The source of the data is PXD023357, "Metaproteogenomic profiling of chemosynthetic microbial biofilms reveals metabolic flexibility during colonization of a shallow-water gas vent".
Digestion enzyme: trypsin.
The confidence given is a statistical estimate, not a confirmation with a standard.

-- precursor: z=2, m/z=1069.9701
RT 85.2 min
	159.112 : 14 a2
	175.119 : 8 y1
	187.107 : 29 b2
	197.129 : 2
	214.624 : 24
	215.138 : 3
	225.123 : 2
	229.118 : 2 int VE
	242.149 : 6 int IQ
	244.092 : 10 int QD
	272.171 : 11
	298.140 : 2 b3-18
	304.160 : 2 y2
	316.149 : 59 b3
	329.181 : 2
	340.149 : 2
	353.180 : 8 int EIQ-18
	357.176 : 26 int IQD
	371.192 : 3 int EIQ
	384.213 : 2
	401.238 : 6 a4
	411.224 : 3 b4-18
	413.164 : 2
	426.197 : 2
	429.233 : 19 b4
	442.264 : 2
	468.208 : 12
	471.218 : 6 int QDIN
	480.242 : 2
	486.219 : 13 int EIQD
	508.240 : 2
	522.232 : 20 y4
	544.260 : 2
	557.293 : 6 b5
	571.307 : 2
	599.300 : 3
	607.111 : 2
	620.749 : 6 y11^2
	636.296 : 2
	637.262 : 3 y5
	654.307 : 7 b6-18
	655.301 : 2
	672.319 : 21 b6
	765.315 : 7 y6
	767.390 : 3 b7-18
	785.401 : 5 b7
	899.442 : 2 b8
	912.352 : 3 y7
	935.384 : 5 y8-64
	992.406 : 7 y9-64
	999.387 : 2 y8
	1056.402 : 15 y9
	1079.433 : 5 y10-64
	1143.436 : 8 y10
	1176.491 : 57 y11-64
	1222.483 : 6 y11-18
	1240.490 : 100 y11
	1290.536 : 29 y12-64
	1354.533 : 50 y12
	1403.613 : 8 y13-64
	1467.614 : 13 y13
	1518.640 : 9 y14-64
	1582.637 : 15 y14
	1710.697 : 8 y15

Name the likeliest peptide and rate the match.
SVEIQDINPSGSM[+15.9949]QDSMER
Est. probability: 99%